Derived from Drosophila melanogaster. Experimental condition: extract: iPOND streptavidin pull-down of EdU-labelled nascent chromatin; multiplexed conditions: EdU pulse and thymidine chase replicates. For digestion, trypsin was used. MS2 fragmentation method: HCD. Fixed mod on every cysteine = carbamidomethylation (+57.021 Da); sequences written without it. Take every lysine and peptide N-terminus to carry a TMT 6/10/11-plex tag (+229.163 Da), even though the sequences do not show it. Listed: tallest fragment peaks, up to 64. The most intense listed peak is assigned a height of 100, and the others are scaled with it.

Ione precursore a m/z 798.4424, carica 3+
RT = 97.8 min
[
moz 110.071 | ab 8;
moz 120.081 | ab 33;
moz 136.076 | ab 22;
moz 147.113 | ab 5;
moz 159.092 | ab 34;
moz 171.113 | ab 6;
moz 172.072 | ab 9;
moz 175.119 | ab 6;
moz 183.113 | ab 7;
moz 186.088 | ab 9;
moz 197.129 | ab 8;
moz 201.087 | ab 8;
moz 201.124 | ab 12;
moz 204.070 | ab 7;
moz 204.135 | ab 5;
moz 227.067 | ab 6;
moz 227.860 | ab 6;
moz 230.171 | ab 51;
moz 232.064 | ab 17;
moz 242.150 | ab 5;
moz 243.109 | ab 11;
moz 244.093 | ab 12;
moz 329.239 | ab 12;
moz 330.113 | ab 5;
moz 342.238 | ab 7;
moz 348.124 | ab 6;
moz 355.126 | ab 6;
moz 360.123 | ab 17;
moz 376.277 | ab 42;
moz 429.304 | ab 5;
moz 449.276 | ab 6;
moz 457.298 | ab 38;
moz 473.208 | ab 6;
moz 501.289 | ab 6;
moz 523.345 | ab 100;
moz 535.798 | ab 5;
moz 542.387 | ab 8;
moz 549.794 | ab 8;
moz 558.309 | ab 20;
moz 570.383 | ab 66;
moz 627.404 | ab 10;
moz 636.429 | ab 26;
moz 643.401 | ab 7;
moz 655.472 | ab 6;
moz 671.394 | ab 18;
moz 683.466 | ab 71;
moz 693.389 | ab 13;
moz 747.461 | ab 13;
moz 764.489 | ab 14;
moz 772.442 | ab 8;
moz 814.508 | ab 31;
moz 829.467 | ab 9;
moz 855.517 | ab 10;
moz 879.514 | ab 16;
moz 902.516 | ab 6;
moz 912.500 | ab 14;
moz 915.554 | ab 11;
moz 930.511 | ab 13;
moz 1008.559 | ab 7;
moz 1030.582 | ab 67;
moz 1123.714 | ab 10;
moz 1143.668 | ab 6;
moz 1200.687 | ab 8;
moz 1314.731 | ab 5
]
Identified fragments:
376.277	y1
523.345	y2
636.429	y3
764.489	y4
879.514	y5
1008.559	y6
329.239	b1
457.298	b2
570.383	b3
683.466	b4
814.508	b5
915.554	b6
1030.582	b7
1143.668	b8
1200.687	b9
1314.731	b10
747.461	y4-NH3
429.304	a2
542.387	a3
655.472	a4
171.113	int(LG)
172.072	int(GN)
186.088	int(NA)
201.087	int(AE)
242.150	int(QL)
243.109	int(GNA)
244.093	int(DQ)
330.113	int(MTD-H2O)
348.124	int(MTD)
120.081	imm(F)
230.171	tag ion
Ranking:
#1 VQLIMTDLGNAEDQIFK [99%]
Formula: C101[13C]8H179N23[15N]2O32S
Calculated monoisotopic mass: 2392.3078 Da
Precursor error: -1.0 ppm
Intensity explained: 67%
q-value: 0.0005
From protein: 5'-3' exoribonuclease 2 homolog (Rat1, Q9VM71)
Position in protein: 391-407
Taxon: Drosophila melanogaster
Stretches of unproven order: none